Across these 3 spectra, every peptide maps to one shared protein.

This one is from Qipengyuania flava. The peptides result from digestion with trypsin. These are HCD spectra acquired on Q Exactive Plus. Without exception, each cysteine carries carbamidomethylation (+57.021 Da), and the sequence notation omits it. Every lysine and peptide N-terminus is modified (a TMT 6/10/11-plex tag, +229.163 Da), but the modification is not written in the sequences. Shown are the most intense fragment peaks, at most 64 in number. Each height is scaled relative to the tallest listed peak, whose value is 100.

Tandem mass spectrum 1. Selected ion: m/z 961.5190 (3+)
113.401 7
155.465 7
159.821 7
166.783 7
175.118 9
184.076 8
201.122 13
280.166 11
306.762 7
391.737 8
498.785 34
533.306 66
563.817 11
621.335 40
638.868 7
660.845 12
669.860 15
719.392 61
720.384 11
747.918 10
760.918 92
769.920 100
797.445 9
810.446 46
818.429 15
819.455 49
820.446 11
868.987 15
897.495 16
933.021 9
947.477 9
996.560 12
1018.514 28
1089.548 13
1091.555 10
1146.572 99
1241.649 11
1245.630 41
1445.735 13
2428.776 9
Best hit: IARPDVDSASPVTVVGAAEVADTGTVR
Confidence: near certain, 99%
Explained peaks: y1 +R 175.118, y5 533.306, y8 +VAD 818.429, y9 +E 947.477, y10 +A 1018.514, y11 +A 1089.548, y12 +G 1146.572, y13 +V 1245.630, y15 +TV 1445.735, b5^2 391.737, b7 +VD 996.560, b7^2 498.785, b10 +SAS 1241.649, b10^2 621.335, b11^2 +P 669.860, b12^2 +V 719.392, b13^2 +T 769.920, b14^2 +V 819.455, b15^2 +V 868.987, b16^2 +G 897.495, b17^2 +A 933.021, b11-H2O^2 660.845, b13-H2O^2 760.918, b14-H2O^2 810.446, internal VT 201.122

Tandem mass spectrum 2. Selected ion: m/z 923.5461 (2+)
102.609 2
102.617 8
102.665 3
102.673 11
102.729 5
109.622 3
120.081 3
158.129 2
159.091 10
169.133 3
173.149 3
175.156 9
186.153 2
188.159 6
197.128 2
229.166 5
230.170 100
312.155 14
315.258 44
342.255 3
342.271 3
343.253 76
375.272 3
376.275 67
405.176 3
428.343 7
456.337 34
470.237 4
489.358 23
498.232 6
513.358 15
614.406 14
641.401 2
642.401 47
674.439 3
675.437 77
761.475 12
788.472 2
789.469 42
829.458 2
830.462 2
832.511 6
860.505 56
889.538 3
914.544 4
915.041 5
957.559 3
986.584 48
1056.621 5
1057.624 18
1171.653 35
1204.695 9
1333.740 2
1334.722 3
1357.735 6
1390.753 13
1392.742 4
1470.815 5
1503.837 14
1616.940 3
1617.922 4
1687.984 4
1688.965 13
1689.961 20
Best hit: IIGEFAPVDWIK
Confidence: near certain, 99%
Explained peaks: y1 +K 376.275, y2 +I 489.358, y3 +W 675.437, y5 +VD 889.538, y6 +P 986.584, y7 +A 1057.624, y8 +F 1204.695, y9 +E 1333.740, y10 +G 1390.753, y11 +I 1503.837, b1 +I 343.253, b2 +I 456.337, b3 +G 513.358, b4 +E 642.401, b5 +F 789.469, b6 +A 860.505, b7 +P 957.559, b8 +V 1056.621, b9 +D 1171.653, b10 +W 1357.735, b11 +I 1470.815, a1 315.258, a2 428.343, a4 614.406, a5 761.475, a6 832.511, p-H2O^2 914.544, internal PV-CO 169.133, internal PV 197.128, internal PVD 312.155, internal GEFA 405.176, internal PVDW 498.232, imm(F) 120.081, imm(W) 159.091, tag ion 230.170, p-H2O^2 iso1 915.041

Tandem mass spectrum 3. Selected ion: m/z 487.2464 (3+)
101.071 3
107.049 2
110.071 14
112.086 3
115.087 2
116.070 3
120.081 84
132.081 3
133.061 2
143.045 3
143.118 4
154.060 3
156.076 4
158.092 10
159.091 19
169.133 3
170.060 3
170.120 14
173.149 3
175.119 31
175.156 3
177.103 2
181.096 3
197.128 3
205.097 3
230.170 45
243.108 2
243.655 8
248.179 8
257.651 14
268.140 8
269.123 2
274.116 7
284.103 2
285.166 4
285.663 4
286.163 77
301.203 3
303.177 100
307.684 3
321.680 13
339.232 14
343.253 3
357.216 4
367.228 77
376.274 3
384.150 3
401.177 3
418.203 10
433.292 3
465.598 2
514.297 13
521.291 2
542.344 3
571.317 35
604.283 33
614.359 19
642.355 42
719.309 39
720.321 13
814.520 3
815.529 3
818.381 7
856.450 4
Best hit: HFGAVDWDQR
Confidence: near certain, 99%
Explained peaks: y1 +R 175.119, y2 +Q 303.177, y3 +D 418.203, y4 +W 604.283, y5 +D 719.309, y6 +V 818.381, b1 +H 367.228, b2 +F 514.297, b2^2 257.651, b3 +G 571.317, b3^2 286.163, b4 +A 642.355, b4^2 321.680, b6 +VD 856.450, y1-NH3 158.092, y2-H2O 285.166, y3-NH3 401.177, a1 339.232, a4 614.359, internal FG-CO 177.103, internal FG 205.097, imm(Q) 101.071, imm(H) 110.071, imm(R-NH3) 112.086, imm(F) 120.081, imm(W) 159.091, tag ion 230.170

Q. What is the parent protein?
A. TonB-dependent receptor (D0Y83_06860, A0A5P6NAG9).

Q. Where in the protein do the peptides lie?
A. IARPDVDSASPVTVVGAAEVADTGTVR (98-124), IIGEFAPVDWIK (703-714), HFGAVDWDQR (962-971).

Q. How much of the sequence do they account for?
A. 49 of the 1053 residues, or 5%.